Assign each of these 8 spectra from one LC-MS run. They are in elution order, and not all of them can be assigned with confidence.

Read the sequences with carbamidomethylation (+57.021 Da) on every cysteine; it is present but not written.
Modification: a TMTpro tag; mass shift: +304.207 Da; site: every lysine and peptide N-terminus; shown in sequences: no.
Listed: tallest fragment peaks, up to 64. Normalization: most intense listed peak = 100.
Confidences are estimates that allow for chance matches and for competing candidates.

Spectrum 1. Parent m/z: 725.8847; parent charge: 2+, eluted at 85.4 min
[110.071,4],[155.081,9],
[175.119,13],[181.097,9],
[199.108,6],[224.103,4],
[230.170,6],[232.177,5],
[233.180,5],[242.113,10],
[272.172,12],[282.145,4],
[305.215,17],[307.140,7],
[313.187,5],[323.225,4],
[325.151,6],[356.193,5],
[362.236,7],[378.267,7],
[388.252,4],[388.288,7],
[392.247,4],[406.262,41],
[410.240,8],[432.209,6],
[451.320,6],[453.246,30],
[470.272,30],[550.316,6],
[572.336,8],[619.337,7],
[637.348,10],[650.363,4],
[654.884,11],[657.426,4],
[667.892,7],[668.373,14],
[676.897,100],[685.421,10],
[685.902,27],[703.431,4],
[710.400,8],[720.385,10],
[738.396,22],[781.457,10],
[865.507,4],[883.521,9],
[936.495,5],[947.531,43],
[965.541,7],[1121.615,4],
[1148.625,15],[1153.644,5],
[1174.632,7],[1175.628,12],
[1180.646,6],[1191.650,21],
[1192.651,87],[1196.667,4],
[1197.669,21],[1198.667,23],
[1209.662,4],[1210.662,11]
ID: TPS[+79.9663]LPTPPTR
P(correct): 98%
Molecular formula: C55[13C]7H105N14[15N]2O21P
Organism: Homo sapiens
Peaks accounted for: 676.897 [p-H3PO4^2], 947.531 [y9-H3PO4], 406.262 [b1], 453.246 [y4-NH3], 470.272 [y4], 305.215 [tag ion], 668.373 [y6], 175.119 [y1], 685.421 [b4-H3PO4], 781.457 [y7], 883.521 [b6-H3PO4], 572.336 [b3-H3PO4], 378.267 [a1], 356.193 [y3-NH3], 650.363 [y6-H2O]

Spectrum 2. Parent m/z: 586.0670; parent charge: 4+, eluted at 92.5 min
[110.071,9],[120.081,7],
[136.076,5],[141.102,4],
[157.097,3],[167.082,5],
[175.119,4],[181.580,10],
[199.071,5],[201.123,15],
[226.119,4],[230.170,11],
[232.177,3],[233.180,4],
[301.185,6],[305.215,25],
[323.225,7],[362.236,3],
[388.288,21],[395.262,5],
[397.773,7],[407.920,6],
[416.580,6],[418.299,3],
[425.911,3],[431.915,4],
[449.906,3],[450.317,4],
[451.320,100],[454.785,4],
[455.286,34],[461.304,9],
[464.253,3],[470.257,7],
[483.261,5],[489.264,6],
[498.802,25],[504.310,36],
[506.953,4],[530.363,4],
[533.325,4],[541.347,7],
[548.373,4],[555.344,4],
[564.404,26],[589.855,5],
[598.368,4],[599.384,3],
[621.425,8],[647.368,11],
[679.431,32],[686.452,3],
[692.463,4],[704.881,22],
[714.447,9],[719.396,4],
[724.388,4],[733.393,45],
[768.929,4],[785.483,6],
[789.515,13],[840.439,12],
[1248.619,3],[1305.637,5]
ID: GKDSLS[+79.9663]DDGVDLK
P(correct): 98%
Molecular formula: C79[13C]21H169N18[15N]6O36P
Organism: Homo sapiens
Peaks accounted for: 451.320 [y1], 733.393 [b9-H3PO4^2], 455.286 [b3^2], 679.431 [y3], 564.404 [y2], 305.215 [tag ion], 498.802 [b4^2], 704.881 [b8-H3PO4^2], 201.123 [internal SL], 840.439 [b11-H3PO4^2], 647.368 [b7-H3PO4^2], 397.773 [b2^2], 589.855 [b6-H3PO4^2], 555.344 [b5^2], 362.236 [b1], 157.097 [internal GV]

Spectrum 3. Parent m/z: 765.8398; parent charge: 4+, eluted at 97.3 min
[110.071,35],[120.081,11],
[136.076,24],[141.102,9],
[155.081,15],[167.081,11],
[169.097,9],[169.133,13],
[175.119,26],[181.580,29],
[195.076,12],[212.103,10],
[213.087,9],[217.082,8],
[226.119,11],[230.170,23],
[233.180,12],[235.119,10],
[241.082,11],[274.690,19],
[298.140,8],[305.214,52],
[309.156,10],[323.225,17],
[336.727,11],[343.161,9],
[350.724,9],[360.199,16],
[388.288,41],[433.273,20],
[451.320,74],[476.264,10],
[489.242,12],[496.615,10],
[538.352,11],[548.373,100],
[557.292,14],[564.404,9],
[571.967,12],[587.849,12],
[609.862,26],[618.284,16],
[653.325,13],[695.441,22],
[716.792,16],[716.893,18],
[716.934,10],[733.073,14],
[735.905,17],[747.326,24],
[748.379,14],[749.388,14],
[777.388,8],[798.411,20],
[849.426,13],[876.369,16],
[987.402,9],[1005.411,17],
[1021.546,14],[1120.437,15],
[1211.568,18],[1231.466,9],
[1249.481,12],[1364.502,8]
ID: VT[+79.9663]SFRDLIHDQDEDEEEEEGQR
P(correct): 60%
Alternatives: VTS[+79.9663]FRDLIHDQDEDEEEEEGQR 40%
Organism: Homo sapiens
Peaks accounted for (first sequence): 305.214 [tag ion], 110.071 [immonium H], 175.119 [y1], 609.862 [b8-H3PO4^2], 747.326 [y6], 1005.411 [y8], 735.905 [b10-H3PO4^2], 618.284 [y5], 360.199 [y3], 876.369 [y7], 1120.437 [y9], 1249.481 [y10], 489.242 [y4], 120.081 [immonium F], 987.402 [y8-H2O], 1231.466 [y10-H2O], 1364.502 [y11]

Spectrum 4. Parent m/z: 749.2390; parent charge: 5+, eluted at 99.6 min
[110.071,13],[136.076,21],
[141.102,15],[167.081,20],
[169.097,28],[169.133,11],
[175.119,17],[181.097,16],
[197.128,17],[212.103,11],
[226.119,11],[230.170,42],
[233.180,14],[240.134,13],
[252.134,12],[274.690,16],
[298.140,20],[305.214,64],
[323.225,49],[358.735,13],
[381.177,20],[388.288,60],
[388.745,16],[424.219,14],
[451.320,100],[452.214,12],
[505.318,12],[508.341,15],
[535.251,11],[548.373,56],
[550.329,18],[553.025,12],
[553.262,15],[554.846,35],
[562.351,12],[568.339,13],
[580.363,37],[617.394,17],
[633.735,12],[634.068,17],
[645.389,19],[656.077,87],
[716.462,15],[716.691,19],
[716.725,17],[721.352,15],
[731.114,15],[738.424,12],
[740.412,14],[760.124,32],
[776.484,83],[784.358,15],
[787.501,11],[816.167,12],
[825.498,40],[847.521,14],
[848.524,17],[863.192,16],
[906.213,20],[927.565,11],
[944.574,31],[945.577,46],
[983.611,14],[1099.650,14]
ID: ELEKPIQSKPQSPVIQAAAVS[+79.9663]PK
P(correct): 99%
Molecular formula: C141[13C]28H286N33[15N]8O49P
Organism: Homo sapiens
Peaks accounted for: 451.320 [y1], 656.077 [b9^3], 305.214 [tag ion], 548.373 [y2], 825.498 [b14^3], 554.846 [b4^2], 760.124 [b12^3], 617.394 [y3-H3PO4], 274.690 [y2^2], 863.192 [b15^3], 731.114 [b11^3], 716.462 [y4-H3PO4], 983.611 [b9^2], 358.735 [y4-H3PO4^2], 787.501 [y5-H3PO4]

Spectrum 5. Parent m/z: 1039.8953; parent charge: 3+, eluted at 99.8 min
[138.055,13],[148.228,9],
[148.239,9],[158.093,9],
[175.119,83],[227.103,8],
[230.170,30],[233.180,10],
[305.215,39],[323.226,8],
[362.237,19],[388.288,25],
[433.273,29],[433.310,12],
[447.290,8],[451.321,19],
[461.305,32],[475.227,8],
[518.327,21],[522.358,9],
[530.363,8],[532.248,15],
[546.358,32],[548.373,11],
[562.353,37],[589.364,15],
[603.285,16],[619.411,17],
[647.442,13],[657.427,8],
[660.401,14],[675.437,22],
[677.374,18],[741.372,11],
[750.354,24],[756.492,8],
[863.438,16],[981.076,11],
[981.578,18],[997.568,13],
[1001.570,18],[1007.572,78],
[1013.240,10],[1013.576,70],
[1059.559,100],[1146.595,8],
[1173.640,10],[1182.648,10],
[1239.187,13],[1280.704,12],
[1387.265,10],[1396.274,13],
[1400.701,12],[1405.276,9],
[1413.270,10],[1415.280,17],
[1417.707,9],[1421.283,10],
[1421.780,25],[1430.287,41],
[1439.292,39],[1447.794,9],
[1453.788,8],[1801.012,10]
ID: GVTIPY[+79.9663]RPKPSSSPVIFAGGQDR
P(correct): 60%
Alternatives: GVTIPYRPKPSS[+79.9663]SPVIFAGGQDR 20%; GVTIPYRPKPS[+79.9663]SSPVIFAGGQDR 10%; GVTIPYRPKPSSS[+79.9663]PVIFAGGQDR 5%
Organism: Homo sapiens
Peaks accounted for (first sequence): 1059.559 [y10], 175.119 [y1], 305.215 [tag ion], 562.353 [b3], 461.305 [b2], 750.354 [y7], 675.437 [b4], 362.237 [b1], 863.438 [y8], 603.285 [y6], 532.248 [y5], 647.442 [a4], 433.310 [a2], 1417.707 [y14], 158.093 [y1-NH3], 657.427 [b4-H2O], 1146.595 [y11], 475.227 [y4]

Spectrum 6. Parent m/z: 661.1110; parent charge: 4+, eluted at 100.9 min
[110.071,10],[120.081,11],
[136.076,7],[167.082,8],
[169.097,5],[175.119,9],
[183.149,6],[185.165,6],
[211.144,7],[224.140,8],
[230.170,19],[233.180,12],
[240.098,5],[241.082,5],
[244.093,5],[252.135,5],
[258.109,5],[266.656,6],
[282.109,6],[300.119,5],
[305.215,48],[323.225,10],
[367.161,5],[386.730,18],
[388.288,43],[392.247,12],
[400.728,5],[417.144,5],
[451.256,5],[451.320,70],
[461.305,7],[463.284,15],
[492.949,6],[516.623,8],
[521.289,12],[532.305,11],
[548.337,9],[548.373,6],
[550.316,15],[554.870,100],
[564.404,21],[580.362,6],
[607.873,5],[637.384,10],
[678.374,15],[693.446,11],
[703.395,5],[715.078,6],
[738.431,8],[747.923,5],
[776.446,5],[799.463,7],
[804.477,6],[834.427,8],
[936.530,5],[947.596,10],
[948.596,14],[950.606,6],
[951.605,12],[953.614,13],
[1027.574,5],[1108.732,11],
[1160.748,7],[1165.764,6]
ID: SASQSS[+79.9663]LDKLDQELK
P(correct): 50%
Alternatives: SASQS[+79.9663]SLDKLDQELK 50%
Organism: Homo sapiens
Peaks accounted for (first sequence): 451.320 [y1], 305.215 [tag ion], 564.404 [y2], 550.316 [b3], 678.374 [b4], 463.284 [b2], 392.247 [b1], 532.305 [b3-H2O], 693.446 [y3], 834.427 [b6-H3PO4], 804.477 [y4-NH3], 936.530 [y5], 776.446 [internal DKLD], 747.923 [b9-H3PO4^2]

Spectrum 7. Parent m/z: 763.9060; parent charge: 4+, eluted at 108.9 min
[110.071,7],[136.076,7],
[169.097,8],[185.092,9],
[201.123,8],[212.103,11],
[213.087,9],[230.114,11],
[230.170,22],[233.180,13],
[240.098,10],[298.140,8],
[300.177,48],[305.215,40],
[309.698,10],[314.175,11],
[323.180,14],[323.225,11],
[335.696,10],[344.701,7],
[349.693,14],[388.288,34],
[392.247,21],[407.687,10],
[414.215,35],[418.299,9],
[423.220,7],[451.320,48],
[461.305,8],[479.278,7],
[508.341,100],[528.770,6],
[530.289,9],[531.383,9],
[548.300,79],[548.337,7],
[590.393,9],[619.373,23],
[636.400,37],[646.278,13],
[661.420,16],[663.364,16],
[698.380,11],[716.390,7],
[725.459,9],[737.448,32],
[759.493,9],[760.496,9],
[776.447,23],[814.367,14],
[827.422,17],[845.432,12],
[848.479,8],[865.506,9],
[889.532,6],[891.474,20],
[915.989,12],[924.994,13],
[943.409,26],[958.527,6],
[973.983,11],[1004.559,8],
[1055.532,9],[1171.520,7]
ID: SSS[+79.9663]PAELDLKDDLQQTQGK
P(correct): 95%
Molecular formula: C109[13C]21H218N27[15N]6O47P
Organism: Homo sapiens
Peaks accounted for: 508.341 [y2], 548.300 [b3-H3PO4], 451.320 [y1], 305.215 [tag ion], 636.400 [y3], 737.448 [y4], 943.409 [b6], 776.447 [internal DLKD], 619.373 [y3-NH3], 392.247 [b1], 663.364 [internal KDD], 661.420 [internal DLK], 814.367 [b5], 646.278 [b3], 924.994 [b12-H3PO4^2], 845.432 [b6-H3PO4], 973.983 [b12^2], 212.103 [internal QT-H2O], 230.114 [internal QT], 865.506 [y5], 848.479 [y5-NH3], 298.140 [internal PAE], 169.097 [internal PA], 1171.520 [b8], 548.337 [internal KD], 479.278 [b2], 716.390 [b5-H3PO4]

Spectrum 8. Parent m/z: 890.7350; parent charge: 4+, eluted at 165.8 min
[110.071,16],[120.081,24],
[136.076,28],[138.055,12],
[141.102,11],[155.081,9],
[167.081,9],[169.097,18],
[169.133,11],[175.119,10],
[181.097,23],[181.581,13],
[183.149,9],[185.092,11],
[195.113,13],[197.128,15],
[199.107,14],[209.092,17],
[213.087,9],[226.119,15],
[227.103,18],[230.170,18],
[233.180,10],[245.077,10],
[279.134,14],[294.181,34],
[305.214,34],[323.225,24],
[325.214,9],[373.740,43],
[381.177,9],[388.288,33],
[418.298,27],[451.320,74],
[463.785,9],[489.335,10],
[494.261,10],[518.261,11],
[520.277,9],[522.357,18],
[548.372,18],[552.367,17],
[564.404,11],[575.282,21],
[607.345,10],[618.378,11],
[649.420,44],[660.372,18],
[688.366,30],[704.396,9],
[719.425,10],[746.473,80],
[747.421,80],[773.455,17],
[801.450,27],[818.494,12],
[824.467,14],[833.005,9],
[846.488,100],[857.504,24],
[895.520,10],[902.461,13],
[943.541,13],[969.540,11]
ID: LAEEVPPPPEGLIPAPPVPETTPT[+79.9663]PPTK
P(correct): 55%
Alternatives: LAEEVPPPPEGLIPAPPVPETT[+79.9663]PTPPTK 25%; LAEEVPPPPEGLIPAPPVPET[+79.9663]TPTPPTK 10%
Organism: Homo sapiens
Peaks accounted for (first sequence): 846.488 [b5], 747.421 [b4], 746.473 [y4], 451.320 [y1], 649.420 [y3], 373.740 [y4^2], 305.214 [tag ion], 294.181 [internal VPP], 418.298 [b1], 181.097 [internal TP-H2O], 575.282 [internal PPPPEG], 227.103 [internal PE], 169.097 [internal PA], 552.367 [y2], 209.092 [internal PE-H2O], 197.128 [internal VP], 824.467 [y13-H3PO4^2], 199.107 [internal TP], 943.541 [b6], 195.113 [internal PP], 818.494 [a5], 618.378 [b3], 518.261 [internal PPPPE], 169.133 [internal VP-CO], 141.102 [internal PA-CO], 494.261 [internal PPEGL], 489.335 [b2], 719.425 [a4], 607.345 [internal PPEGLI], 463.785 [y6-H3PO4^2], 325.214 [y3^2], 520.277 [internal PPVPE], 381.177 [internal PPEG]

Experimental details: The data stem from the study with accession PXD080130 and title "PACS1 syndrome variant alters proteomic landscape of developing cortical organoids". This one is from Homo sapiens. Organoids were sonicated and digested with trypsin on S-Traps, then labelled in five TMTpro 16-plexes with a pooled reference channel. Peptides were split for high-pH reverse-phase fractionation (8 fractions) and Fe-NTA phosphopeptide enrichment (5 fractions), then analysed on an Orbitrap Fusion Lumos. The sample: material: cortical organoids. Cleaved with trypsin. The spectra come from Orbitrap Fusion Lumos, and fragmentation was by HCD.